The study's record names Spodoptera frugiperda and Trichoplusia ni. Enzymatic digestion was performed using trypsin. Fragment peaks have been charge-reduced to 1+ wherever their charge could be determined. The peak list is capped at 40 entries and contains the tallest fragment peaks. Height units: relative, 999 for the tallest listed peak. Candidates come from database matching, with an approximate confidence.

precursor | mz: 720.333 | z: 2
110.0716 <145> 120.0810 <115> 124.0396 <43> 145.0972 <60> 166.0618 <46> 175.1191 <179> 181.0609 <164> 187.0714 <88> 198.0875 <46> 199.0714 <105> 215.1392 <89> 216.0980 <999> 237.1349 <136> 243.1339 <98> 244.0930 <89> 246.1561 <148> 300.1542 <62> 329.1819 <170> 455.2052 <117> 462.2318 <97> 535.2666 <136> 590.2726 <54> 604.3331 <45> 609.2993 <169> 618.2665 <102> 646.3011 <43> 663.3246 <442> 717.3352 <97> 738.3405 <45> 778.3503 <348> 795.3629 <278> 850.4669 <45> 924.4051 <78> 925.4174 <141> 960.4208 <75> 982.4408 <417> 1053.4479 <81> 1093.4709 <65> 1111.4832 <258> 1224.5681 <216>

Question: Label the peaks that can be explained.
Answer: 175.12 is y1 +R; 535.27 is y4 +SC(cam)L; 663.32 is y5 +Q; 778.35 is y6 +N(deam); 925.42 is y7 +F; 982.44 is y8 +G; 1111.48 is y9 +E; 1224.57 is y10 +L; 216.10 is b2 +SQ; 329.18 is b3 +L; 646.30 is y5-NH3; 1093.47 is y9-H2O; 198.09 is b2-H2O; 199.07 is b2-NH3; 187.07 is int. EG; 215.14 is int. LE-CO; 243.13 is int. LE; 244.09 is int. N(deam)Q; 300.15 is int. LEG; 120.08 is immonium F

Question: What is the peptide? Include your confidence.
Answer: SQLEGFN(deam)QSC(cam)LR (99%)